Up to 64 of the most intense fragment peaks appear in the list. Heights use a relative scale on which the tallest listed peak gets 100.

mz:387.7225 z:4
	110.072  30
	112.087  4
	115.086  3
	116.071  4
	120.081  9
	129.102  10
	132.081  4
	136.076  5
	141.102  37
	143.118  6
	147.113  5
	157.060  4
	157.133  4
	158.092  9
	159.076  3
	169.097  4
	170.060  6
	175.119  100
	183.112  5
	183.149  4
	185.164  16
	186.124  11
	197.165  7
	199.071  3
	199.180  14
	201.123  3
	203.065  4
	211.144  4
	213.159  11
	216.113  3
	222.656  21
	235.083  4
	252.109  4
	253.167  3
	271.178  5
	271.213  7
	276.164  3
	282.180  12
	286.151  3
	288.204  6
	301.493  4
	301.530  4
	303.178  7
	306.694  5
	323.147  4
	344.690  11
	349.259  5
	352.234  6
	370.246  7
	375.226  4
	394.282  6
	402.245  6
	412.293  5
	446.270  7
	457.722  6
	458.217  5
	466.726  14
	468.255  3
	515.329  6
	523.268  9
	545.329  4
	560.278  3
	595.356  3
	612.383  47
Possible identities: {"(cam)-KILSDANHPLVQR": 0.75, "K(cam)ILSDANHPLVQR": 0.15}
The fragments leave the site open.
Source protein: Succinate--CoA ligase [ADP-forming] subunit beta (sucC, A0ABY6IA98)
Assignments, taking the likeliest candidate: y1 at 175.119 | y2 at 303.178 | y3 at 402.245 | y4 at 515.329 | y5 at 612.383 | y5++ at 306.694 | y6++ at 375.226 | b1 at 186.124 | b3 at 412.293 | y1-NH3 at 158.092 | y2-NH3 at 286.151 | y5-NH3 at 595.356 | y10-NH3++ at 560.278 | b2-NH3 at 282.180 | b2-H2O++ at 141.102 | b3-H2O at 394.282 | a2 at 271.213 | internal-LS-H2O at 183.112 | internal-PL-CO at 183.149 | internal-LV-CO at 185.164 | internal-LS at 201.123 | internal-SD at 203.065 | internal-PL at 211.144 | internal-LV at 213.159 | internal-NH at 252.109 | internal-ANH at 323.147 | imm H at 110.072 | imm R-NH3 at 112.087

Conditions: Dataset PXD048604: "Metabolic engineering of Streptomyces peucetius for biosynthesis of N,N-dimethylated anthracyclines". The specimen is from Streptomyces peucetius subsp. caesius. Peptides were generated by digestion with trypsin. Mass spectrometer Q Exactive HF, fragmentation HCD.